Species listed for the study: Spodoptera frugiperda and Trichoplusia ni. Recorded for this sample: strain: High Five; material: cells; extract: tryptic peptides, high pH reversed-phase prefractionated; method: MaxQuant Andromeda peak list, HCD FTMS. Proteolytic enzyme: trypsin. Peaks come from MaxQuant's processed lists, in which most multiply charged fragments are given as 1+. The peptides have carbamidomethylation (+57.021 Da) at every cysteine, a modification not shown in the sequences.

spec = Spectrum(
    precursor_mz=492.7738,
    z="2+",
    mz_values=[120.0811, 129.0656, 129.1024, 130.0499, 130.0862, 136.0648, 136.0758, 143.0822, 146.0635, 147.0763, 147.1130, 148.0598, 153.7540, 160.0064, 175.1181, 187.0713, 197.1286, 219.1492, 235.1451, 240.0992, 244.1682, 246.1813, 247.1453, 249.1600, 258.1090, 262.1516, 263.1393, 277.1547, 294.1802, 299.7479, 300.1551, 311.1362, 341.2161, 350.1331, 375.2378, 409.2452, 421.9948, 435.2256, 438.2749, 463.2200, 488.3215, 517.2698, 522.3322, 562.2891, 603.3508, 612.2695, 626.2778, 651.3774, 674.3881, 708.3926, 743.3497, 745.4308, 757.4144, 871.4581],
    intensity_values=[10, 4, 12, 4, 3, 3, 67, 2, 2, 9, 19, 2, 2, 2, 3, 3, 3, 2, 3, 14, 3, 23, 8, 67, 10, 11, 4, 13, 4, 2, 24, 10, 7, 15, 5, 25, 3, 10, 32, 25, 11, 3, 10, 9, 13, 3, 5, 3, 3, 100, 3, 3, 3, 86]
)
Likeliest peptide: IYGEIYVK (prob. 99%)
Mods: none | Chemical formula: C48H73N9O13 | Calculated mass: 983.5328 Da | Mass error: +0.3 ppm | Matched intensity: 71% | Bond coverage: 7 of 7 | Neutral mass: 983.533 Da | Stretches of unproven order: none
Assignments: 708.3926 (y6), 871.4581 (y7), 249.1600 (a2), 136.0758 (Y immonium), 409.2452 (y3), 463.2200 (b4), 300.1551 (internal GEI), 246.1813 (y2), 147.1130 (y1), 350.1331 (internal YGE), 277.1547 (b2), 129.1024 (y1-H2O), 522.3322 (y4), 435.2256 (a4), 263.1393 (internal YV), 235.1451 (internal YV-CO), 130.0862 (y1-NH3), 187.0713 (internal GE), 651.3774 (y5)